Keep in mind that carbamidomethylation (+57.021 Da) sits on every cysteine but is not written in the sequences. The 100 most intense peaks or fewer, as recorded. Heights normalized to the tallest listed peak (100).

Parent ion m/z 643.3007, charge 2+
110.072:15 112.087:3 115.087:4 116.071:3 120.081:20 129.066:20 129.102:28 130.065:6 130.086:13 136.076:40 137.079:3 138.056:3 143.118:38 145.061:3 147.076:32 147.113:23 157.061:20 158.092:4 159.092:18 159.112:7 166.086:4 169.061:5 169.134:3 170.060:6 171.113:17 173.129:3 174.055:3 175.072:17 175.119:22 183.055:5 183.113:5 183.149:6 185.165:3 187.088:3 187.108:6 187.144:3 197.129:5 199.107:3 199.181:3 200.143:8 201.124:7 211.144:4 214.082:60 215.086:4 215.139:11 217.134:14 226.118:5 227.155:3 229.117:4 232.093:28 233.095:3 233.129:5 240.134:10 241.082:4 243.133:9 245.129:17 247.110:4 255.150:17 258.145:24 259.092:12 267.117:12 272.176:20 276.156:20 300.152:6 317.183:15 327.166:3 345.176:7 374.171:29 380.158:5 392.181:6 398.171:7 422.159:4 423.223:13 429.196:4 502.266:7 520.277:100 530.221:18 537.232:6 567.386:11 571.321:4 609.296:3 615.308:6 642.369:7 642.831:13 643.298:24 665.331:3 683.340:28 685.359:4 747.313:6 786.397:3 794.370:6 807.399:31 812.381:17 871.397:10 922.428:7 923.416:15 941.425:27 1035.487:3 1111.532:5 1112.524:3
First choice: SSGLEEYPFEK - 0.99
PTMs: none
Molecular formula: C58H84N12O21
Theoretical neutral mass: 1284.5874 Da
Mass error: -0.4 ppm
Share of listed intensity explained: 65%
Backbone bonds with an ion: 9 of 10
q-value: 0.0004
Neutral mass: 1284.587 Da
Identified fragments: 120.081 F immonium; 129.102 y1-H2O; 130.086 y1-NH3; 136.076 Y immonium; 137.079 Y immonium isotope; 143.118 internal GL-CO; 145.061 internal SG; 147.076 a2; 147.113 y1; 157.061 b2-H2O; 171.113 internal GL; 175.072 b2; 214.082 b3-H2O; 215.086 b3-H2O isotope; 215.139 internal LE-CO; 217.134 internal PF-CO; 232.093 b3; 233.095 b3 isotope; 241.082 internal EE-H2O; 243.133 internal LE; 245.129 internal PF; 258.145 y2-H2O; 259.092 internal EE; 276.156 y2; 317.183 a4; 327.166 b4-H2O; 345.176 b4; 374.171 internal PFE; 422.159 internal EEY; 423.223 y3; 429.196 internal GLEE; 502.266 y4-H2O; 520.277 y4; 537.232 internal EYPF; 643.298 precursor^2+; 665.331 y5-H2O; 683.340 y5; 794.370 y6-H2O; 812.381 y6; 923.416 y7-H2O; 941.425 y7; 1111.532 y9

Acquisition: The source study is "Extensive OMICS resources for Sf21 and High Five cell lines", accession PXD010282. Species listed for the study: Spodoptera frugiperda and Trichoplusia ni. The sample: strain: Sf21; material: cells; extract: tryptic peptides, high pH reversed-phase prefractionated; method: MaxQuant Andromeda peak list, HCD FTMS. Digestion was done with trypsin. The peak lists were processed by MaxQuant, which moves fragments of known charge to their 1+ m/z.